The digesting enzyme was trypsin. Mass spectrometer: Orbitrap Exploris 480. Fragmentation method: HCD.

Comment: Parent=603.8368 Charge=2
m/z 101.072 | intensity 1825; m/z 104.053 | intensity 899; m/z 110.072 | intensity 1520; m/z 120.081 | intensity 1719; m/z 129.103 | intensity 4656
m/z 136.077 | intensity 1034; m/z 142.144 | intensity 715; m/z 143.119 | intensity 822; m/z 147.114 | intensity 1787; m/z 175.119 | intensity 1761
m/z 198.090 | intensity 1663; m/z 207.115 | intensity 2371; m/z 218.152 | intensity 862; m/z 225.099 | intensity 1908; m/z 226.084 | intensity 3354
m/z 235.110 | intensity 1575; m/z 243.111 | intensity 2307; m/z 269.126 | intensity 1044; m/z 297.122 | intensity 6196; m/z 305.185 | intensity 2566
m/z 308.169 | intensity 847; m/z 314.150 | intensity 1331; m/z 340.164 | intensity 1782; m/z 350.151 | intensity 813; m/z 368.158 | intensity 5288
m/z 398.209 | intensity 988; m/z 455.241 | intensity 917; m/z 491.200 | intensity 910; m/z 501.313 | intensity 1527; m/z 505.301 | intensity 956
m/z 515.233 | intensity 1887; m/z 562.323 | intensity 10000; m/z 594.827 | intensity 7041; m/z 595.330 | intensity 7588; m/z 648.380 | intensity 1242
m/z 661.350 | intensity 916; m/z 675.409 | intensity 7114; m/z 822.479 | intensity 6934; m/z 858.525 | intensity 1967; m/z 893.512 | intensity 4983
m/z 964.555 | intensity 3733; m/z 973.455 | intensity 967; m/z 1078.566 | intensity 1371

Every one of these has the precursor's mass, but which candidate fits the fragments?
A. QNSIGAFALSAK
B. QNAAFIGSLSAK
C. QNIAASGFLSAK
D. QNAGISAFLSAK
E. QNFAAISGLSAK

Option B, QNAAFIGSLSAK. How many b and y ions does each candidate match? 5 for A, 11 for B, 5 for C, 7 for D and 7 for E.

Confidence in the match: good, 90%
Annotated peaks:
- 101.072: a1
- 120.081: Imm-F
- 129.103: y1-H2O
- 147.114: y1
- 218.152: y2
- 225.099: b2-H2O
- 226.084: b2-NH3
- 243.111: b2
- 297.122: b3-NH3
- 305.185: y3
- 314.150: b3
- 368.158: b4-NH3
- 505.301: y5
- 515.233: b5-NH3
- 562.323: y6
- 594.827: parent-H2O++
- 595.330: parent-H2O++ isotope
- 675.409: y7
- 822.479: y8
- 893.512: y9
- 964.555: y10